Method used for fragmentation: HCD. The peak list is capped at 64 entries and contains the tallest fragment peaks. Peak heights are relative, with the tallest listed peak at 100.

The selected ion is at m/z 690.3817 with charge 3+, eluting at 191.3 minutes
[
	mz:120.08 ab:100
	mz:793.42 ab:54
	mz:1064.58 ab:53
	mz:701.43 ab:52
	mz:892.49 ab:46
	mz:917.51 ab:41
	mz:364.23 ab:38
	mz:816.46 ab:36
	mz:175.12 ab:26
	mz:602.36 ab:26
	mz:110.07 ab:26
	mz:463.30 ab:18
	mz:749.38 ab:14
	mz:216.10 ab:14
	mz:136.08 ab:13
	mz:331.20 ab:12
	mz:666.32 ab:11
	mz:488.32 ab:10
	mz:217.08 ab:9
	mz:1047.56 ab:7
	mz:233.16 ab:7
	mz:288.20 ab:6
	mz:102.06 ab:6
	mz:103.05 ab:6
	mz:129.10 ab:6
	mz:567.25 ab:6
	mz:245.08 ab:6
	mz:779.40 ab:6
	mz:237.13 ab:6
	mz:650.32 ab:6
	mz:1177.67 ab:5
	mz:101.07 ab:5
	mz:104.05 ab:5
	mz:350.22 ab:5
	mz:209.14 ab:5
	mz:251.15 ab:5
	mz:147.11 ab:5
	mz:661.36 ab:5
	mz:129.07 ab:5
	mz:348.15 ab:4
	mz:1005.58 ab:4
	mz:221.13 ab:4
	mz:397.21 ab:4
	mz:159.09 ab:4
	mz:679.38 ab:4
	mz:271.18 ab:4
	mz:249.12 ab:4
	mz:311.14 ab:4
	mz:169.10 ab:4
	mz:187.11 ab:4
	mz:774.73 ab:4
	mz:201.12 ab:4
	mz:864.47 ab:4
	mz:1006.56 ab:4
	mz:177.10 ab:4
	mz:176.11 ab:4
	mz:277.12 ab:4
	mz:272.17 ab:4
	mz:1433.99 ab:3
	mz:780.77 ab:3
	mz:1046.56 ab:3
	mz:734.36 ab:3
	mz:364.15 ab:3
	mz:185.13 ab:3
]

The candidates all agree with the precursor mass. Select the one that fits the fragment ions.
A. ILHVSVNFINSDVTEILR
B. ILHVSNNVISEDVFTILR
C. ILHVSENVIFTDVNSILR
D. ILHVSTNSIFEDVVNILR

Pick C, ILHVSENVIFTDVNSILR.

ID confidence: 0.99
Peak identities: 102.06 -> Imm-E | 110.07 -> Imm-H | 120.08 -> Imm-F | 169.10 -> int(VS-H2O) | 175.12 -> y1 | 187.11 -> int(VS) | 201.12 -> int(SI) | 209.14 -> int(HV-CO) | 217.08 -> int(SE) | 221.13 -> int(FT-CO) | 237.13 -> int(HV) | 249.12 -> int(FT) | 251.15 -> int(LH) | 271.18 -> y2-NH3 | 288.20 -> y2 | 350.22 -> int(LHV) | 364.23 -> b3 | 397.21 -> b7++ | 463.30 -> b4 | 488.32 -> y4 | 602.36 -> y5 | 661.36 -> b6-H2O | 679.38 -> b6 | 701.43 -> y6 | 793.42 -> b7 | 816.46 -> y7 | 892.49 -> b8 | 917.51 -> y8 | 1005.58 -> b9 | 1046.56 -> y9-H2O | 1047.56 -> y9-NH3 | 1064.58 -> y9 | 1177.67 -> y10